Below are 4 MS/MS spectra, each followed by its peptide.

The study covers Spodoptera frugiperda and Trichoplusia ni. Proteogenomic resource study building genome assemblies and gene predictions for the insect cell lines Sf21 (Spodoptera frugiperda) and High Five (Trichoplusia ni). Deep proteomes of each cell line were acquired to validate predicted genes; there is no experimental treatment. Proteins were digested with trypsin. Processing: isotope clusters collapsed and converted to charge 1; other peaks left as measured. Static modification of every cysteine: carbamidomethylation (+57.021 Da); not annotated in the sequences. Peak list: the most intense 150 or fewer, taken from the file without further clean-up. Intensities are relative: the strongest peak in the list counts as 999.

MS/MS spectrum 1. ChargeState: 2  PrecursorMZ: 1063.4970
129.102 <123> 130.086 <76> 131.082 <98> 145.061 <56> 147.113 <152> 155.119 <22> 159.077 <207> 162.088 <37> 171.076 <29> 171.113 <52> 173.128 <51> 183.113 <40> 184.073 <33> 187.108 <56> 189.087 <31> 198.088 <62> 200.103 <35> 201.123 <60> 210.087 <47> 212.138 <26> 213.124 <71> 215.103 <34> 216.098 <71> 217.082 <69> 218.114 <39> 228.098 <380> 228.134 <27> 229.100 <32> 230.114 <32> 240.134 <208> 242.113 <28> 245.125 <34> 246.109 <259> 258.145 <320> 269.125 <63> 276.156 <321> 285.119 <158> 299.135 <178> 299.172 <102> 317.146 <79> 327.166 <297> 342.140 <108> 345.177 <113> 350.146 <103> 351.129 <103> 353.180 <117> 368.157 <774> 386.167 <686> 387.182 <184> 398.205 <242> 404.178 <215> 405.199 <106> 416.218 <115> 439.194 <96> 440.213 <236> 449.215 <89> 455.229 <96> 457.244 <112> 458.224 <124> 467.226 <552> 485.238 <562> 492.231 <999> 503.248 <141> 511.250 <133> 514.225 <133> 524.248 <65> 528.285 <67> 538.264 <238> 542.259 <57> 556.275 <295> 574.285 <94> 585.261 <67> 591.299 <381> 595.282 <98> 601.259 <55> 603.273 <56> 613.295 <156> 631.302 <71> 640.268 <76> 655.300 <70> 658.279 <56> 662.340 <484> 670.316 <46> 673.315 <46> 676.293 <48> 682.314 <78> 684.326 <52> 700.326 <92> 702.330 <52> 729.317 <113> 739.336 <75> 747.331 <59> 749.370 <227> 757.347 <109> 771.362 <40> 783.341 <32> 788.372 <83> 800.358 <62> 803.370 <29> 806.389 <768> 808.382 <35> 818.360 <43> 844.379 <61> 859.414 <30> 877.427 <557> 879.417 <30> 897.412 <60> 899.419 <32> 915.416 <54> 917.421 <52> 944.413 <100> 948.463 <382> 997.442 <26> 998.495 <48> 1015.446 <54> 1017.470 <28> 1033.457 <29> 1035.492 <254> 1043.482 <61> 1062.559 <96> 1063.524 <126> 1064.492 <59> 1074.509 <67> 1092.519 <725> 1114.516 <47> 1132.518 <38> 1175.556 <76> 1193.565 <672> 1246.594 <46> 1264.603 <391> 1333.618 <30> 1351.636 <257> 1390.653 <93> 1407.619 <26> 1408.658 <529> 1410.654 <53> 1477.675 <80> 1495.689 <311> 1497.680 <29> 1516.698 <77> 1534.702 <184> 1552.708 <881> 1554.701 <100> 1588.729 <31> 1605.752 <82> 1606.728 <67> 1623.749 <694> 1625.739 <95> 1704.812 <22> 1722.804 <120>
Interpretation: SASGTVAGSGSATGSAAGSAVSEEK
Posterior probability: 99%
What each peak is: 129.102 -> y1-18; 130.086 -> y1-17; 131.082 -> a2; 145.061 -> SG internal; 147.113 -> y1; 159.077 -> b2; 171.113 -> VA internal; 173.128 -> TV-28 internal; 183.113 -> TV-18 internal; 187.108 -> VS internal; 189.087 -> SE-28 internal; 198.088 -> ASG-18 internal; 200.103 -> AAG internal; 201.123 -> TV internal; 216.098 -> ASG internal; 217.082 -> SE internal; 218.114 -> a3; 228.098 -> b3-18; 228.134 -> VAG internal; 229.100 -> b3-18 M+1; 230.114 -> ATG internal; 246.109 -> b3; 258.145 -> y2-18; 276.156 -> y2; 285.119 -> b4-18; 317.146 -> ASGT internal; 345.177 -> SGTV internal; 386.167 -> b5-18; 387.182 -> y3-18; 404.178 -> b5; 405.199 -> y3; 485.238 -> b6-18; 492.231 -> y4; 503.248 -> b6; 556.275 -> b7-18; 574.285 -> b7; 591.299 -> y5; 613.295 -> b8-18; 631.302 -> b8; 662.340 -> y6; 700.326 -> b9-18; 739.336 -> y17-18^2+; 749.370 -> y7; 757.347 -> b10-18; 803.370 -> y19-18^2+; 806.389 -> y8; 844.379 -> b11-18; 859.414 -> y9-18; 877.427 -> y9; 915.416 -> b12-18; 948.463 -> y10; 1035.492 -> y11; 1074.509 -> y12-18; 1092.519 -> y12; 1175.556 -> y13-18; 1193.565 -> y13; 1246.594 -> y14-18; 1264.603 -> y14; 1333.618 -> y15-18; 1351.636 -> y15; 1390.653 -> y16-18; 1408.658 -> y16; 1477.675 -> y17-18; 1495.689 -> y17; 1534.702 -> y18-18; 1552.708 -> y18; 1606.728 -> y19-17; 1623.749 -> y19; 1704.812 -> y20-18; 1722.804 -> y20

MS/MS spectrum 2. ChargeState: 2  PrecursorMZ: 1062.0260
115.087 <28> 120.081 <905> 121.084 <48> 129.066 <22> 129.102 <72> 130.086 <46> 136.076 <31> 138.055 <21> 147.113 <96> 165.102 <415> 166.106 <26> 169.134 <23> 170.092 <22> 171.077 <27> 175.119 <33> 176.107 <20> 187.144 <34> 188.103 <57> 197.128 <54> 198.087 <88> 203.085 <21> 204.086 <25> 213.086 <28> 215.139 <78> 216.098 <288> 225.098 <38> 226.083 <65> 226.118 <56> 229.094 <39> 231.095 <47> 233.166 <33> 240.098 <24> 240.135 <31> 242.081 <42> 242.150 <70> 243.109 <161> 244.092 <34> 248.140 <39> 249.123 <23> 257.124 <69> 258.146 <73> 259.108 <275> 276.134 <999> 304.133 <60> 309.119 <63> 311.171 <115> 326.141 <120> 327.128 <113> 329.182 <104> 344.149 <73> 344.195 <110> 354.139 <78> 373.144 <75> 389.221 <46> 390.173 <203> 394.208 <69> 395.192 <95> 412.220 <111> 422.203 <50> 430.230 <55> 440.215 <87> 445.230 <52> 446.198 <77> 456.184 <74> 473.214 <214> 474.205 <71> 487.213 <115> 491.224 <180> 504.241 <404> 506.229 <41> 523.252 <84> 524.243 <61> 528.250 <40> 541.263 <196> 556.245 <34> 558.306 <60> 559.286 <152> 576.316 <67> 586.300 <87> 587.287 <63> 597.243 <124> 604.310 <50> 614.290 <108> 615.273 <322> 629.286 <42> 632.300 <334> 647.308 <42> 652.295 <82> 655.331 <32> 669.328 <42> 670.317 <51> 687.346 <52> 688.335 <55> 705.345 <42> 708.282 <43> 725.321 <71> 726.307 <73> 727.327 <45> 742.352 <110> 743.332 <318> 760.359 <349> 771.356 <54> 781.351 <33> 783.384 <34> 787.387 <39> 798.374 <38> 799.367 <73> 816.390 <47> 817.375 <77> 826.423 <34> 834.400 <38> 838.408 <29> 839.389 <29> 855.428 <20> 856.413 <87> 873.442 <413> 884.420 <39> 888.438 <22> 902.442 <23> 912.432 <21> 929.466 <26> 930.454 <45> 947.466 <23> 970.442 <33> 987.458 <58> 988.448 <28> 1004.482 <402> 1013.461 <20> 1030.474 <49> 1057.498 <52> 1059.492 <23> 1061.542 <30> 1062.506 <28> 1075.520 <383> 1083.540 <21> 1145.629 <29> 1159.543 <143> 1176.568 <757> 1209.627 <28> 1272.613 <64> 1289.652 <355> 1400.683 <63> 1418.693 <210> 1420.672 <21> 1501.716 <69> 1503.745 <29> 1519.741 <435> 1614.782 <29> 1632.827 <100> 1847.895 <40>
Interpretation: FQNTLTEITAMLQQNNEK
Posterior probability: 99%
What each peak is: 120.081 -> immonium F; 121.084 -> immonium F M+1; 129.102 -> y1-18; 130.086 -> y1-17; 147.113 -> y1; 187.144 -> TL-28 internal; 188.103 -> NT-28 internal; 197.128 -> TL-18 internal; 198.087 -> NT-18 internal; 203.085 -> AM internal; 213.086 -> TE-18 internal; 215.139 -> TL internal; 216.098 -> NT internal; 226.083 -> NE-18 internal; 229.094 -> NN internal; 231.095 -> TE internal; 242.150 -> LQ internal; 243.109 -> QN internal; 244.092 -> NE internal; 248.140 -> a2; 257.124 -> QQ internal; 258.146 -> y2-18; 259.108 -> b2-17; 276.134 -> b2; 304.133 -> TAM internal; 311.171 -> NTL-18 internal; 329.182 -> NTL internal; 390.173 -> b3; 430.230 -> NTLT internal; 445.230 -> TLTE internal; 473.214 -> b4-18; 487.213 -> y4-17; 491.224 -> b4; 504.241 -> y4; 576.316 -> a5; 586.300 -> b5-18; 587.287 -> b5-17; 604.310 -> b5; 614.290 -> y5-18; 615.273 -> y5-17; 632.300 -> y5; 687.346 -> b6-18; 688.335 -> b6-17; 742.352 -> y6-18; 743.332 -> y6-17; 760.359 -> y6; 816.390 -> b7-18; 817.375 -> b7-17; 834.400 -> b7; 855.428 -> y7-18; 856.413 -> y7-17; 873.442 -> y7; 929.466 -> b8-18; 930.454 -> b8-17; 987.458 -> y8-17; 988.448 -> y8-17 M+1; 1004.482 -> y8; 1075.520 -> y9; 1159.543 -> y10-17; 1176.568 -> y10; 1289.652 -> y11; 1400.683 -> y12-18; 1418.693 -> y12; 1519.741 -> y13; 1632.827 -> y14; 1847.895 -> b16

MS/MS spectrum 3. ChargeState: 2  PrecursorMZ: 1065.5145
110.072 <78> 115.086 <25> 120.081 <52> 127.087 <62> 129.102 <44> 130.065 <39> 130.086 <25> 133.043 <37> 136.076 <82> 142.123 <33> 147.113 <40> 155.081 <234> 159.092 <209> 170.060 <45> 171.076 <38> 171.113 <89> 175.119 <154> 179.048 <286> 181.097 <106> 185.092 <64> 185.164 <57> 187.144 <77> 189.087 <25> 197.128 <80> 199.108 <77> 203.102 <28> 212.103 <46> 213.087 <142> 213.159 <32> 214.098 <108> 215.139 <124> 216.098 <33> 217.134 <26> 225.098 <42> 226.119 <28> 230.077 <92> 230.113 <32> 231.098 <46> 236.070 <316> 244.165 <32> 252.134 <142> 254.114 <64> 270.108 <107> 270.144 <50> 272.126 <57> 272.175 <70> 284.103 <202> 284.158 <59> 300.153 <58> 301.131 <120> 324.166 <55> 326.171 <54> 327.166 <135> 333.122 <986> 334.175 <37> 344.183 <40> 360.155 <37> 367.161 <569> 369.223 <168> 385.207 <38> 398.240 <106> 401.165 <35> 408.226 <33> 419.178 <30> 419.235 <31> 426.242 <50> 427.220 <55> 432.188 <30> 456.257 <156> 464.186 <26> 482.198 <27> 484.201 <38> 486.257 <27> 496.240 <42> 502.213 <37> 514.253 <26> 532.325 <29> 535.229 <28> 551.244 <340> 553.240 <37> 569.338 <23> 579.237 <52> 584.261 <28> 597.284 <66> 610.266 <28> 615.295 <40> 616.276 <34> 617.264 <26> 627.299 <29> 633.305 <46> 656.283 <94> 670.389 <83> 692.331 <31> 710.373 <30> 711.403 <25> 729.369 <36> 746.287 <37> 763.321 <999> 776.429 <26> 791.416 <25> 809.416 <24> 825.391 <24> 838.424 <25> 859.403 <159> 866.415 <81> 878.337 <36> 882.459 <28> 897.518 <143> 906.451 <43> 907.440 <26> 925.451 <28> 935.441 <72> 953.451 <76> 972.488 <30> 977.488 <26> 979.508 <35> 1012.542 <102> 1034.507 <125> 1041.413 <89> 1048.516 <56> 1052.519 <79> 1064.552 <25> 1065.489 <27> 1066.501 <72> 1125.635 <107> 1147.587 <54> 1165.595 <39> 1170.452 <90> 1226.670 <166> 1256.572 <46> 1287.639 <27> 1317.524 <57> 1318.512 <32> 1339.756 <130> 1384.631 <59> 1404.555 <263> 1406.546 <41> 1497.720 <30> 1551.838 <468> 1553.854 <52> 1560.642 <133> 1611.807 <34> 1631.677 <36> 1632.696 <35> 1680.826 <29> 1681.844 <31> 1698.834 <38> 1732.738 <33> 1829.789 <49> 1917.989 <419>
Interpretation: LTSTTELGADMQLLHSVPGC
Posterior probability: 99%
What each peak is: 110.072 -> immonium H; 133.043 -> immonium C(cam); 179.048 -> y1; 187.144 -> a2; 197.128 -> b2-18; 215.139 -> b2; 236.070 -> y2; 284.158 -> b3-18; 300.153 -> ELG internal; 324.166 -> HSV internal; 326.171 -> TEL-18 internal; 333.122 -> y3; 344.183 -> TEL internal; 385.207 -> b4-18; 419.178 -> STTE internal; 432.188 -> y4; 486.257 -> b5-18; 615.295 -> b6-18; 633.305 -> b6; 656.283 -> y6; 1256.572 -> y11; 1384.631 -> y13; 1497.720 -> y14; 1611.807 -> b15; 1680.826 -> b16-18; 1681.844 -> b16-18 M+1; 1698.834 -> b16

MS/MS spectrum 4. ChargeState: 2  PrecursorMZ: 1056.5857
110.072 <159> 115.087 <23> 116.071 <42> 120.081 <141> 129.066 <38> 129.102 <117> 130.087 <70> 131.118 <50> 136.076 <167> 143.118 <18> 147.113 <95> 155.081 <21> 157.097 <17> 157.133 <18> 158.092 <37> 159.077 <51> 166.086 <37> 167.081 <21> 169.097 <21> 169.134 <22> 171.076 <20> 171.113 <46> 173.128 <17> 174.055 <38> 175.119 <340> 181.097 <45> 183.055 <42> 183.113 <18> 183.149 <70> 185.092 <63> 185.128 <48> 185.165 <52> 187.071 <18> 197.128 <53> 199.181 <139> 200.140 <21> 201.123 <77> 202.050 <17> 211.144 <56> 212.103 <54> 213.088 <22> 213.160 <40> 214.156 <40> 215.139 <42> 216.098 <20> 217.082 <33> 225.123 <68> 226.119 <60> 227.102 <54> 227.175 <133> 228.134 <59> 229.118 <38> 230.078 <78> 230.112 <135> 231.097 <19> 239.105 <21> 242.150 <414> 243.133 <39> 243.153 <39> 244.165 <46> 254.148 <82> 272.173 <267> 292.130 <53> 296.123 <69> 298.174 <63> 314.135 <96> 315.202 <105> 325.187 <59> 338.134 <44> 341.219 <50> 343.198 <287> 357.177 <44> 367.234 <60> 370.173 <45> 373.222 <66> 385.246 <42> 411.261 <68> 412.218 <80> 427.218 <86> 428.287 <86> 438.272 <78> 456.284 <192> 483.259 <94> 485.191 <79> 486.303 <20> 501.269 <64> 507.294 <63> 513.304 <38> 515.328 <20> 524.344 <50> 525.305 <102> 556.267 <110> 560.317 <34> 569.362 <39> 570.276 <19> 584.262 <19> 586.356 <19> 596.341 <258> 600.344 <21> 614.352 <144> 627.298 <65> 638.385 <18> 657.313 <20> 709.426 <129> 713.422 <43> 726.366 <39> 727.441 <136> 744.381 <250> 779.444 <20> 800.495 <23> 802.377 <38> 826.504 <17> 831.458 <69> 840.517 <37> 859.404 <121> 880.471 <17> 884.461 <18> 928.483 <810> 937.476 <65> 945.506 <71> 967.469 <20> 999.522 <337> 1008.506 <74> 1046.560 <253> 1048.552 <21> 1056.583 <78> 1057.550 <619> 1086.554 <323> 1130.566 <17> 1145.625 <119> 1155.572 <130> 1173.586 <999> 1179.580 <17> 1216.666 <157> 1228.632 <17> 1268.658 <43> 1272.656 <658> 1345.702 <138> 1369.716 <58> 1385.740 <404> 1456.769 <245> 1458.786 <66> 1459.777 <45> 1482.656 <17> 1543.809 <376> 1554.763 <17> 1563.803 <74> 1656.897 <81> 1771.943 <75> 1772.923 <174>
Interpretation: LITGALSALVSSAPSGSNLTPR
Posterior probability: 99%
What each peak is: 129.066 -> GA internal; 157.097 -> PS-28 internal; 157.133 -> AL-28 internal; 158.092 -> y1-17; 159.077 -> TG internal; 167.081 -> PS-18 internal; 169.097 -> AP internal; 173.128 -> LS-28 internal; 175.119 -> y1; 183.113 -> LS-18 internal; 185.092 -> PS internal; 185.128 -> AL internal; 185.165 -> LV-28 internal; 197.128 -> IT-18 internal; 199.181 -> a2; 200.140 -> NL-28 internal; 201.123 -> LS internal; 212.103 -> TGA-18 internal; 213.160 -> LV internal; 215.139 -> IT internal; 227.175 -> b2; 228.134 -> NL internal; 230.112 -> TGA internal; 242.150 -> GAL internal; 243.153 -> GAL internal M+1; 272.173 -> y2; 343.198 -> ITGA internal; 367.234 -> b4-18; 373.222 -> y3; 385.246 -> b4; 428.287 -> a5; 438.272 -> b5-18; 456.284 -> b5; 486.303 -> y4; 556.267 -> PSGSNL internal; 569.362 -> b6; 600.344 -> y5; 638.385 -> b7-18; 709.426 -> b8-18; 727.441 -> b8; 840.517 -> b9; 884.461 -> y19-17^2+; 928.483 -> y9; 999.522 -> y10; 1056.583 -> precursor^2+; 1086.554 -> y11; 1155.572 -> y12-18; 1173.586 -> y12; 1272.656 -> y13; 1385.740 -> y14; 1456.769 -> y15; 1543.809 -> y16; 1656.897 -> y17